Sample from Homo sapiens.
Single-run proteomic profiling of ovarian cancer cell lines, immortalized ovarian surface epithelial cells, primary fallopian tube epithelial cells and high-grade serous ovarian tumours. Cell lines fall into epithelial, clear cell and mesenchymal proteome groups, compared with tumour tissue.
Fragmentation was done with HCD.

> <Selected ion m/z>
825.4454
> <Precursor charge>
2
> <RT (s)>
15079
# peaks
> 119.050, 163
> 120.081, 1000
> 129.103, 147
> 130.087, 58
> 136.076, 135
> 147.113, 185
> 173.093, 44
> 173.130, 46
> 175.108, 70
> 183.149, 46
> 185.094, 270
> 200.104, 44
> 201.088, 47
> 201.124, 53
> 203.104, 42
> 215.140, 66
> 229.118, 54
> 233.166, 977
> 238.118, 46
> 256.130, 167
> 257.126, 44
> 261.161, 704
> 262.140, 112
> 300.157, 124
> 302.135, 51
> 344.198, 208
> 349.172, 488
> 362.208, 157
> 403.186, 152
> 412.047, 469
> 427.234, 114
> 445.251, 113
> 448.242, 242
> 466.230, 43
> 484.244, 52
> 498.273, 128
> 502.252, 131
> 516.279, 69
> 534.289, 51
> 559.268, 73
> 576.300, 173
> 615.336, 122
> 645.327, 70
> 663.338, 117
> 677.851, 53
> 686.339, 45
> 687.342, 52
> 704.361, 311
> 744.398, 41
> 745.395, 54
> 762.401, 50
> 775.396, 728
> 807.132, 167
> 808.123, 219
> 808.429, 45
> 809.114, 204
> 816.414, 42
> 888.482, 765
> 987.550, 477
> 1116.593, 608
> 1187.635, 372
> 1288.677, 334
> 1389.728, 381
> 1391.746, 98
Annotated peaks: 147.113 y1; 262.140 y2; 349.172 y3; 448.242 y4; 576.300 y5; 704.361 y6; 775.396 y7; 888.482 y8; 987.550 y9; 1116.593 y10; 1187.635 y11; 1288.677 y12; 1389.728 y13; 261.161 b2; 362.208 b3; 534.289 b5; 663.338 b6; 762.401 b7; 129.103 y1-H2O; 130.087 y1-NH3; 559.268 y5-NH3; 344.198 b3-H2O; 445.251 b4-H2O; 516.279 b5-H2O; 645.327 b6-H2O; 744.398 b7-H2O; 233.166 a2; 173.093 TA internal; 175.108 TT-CO internal; 185.094 TT-H2O internal; 200.104 AQ internal; 201.088 AE internal; 201.124 EV-CO internal; 203.104 TT internal; 215.140 LT internal; 229.118 EV internal; 257.126 QQ internal; 300.157 AEV internal; 302.135 TAE internal; 403.186 TTAE internal; 427.234 AQQV internal; 120.081 immonium F
Proposed peptide: FLTTAEVIAQQVSDK 0.99
Explained intensity: 80%
Bonds covered: 13 of 14
Neutral mass: 1648.876 Da